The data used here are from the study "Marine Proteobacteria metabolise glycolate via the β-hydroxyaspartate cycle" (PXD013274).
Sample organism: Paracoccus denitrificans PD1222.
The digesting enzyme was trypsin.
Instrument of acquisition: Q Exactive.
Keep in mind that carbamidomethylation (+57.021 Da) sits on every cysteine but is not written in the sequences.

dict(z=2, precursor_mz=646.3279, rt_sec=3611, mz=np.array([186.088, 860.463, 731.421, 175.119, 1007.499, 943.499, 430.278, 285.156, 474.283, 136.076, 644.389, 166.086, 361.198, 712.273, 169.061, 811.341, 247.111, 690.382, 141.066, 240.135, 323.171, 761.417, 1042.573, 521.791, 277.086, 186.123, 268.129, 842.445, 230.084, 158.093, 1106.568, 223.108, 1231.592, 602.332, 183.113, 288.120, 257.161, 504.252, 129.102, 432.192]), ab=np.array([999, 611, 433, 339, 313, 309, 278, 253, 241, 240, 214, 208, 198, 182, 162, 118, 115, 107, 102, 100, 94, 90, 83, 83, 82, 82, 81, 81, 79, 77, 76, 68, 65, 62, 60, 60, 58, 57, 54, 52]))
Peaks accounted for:
| m/z | ion |
|---|---|
| 175.119 | y1 |
| 361.198 | y2 |
| 474.283 | y3 |
| 644.389 | y5 |
| 731.421 | y6 |
| 860.463 | y7 |
| 1007.499 | y8 |
| 504.252 | y8++ |
| 1106.568 | y9 |
| 186.088 | b2 |
| 285.156 | b3 |
| 432.192 | b4 |
| 842.445 | y7-H2O |
| 943.499 | y8-CH4SO |
| 1042.573 | y9-CH4SO |
| 169.061 | b2-NH3 |
| 268.129 | b3-NH3 |
| 158.093 | a2 |
| 257.161 | a3 |
| 247.111 | internal VM[Oxidation] |
| 277.086 | internal M[Oxidation]E |
Match: ANVM[Oxidation]ESGILWR
Est. probability: 0.99
PTMs: oxidation on M4 | Error: +1.7 ppm | Share of listed intensity explained: 69% | Bonds covered: 8 of 10 | Protein: 3-isopropylmalate dehydrogenase (leuB, A1AZ60) | Residues: 199-209 | Protein's organism: Paracoccus denitrificans | Order taken from the database: A1-N2, G7-I8
Probably mixed in: NHDDMVVISYAGSSQLAK (3+), giving y7 690.382, b6 712.273, y8 761.417, b7 811.341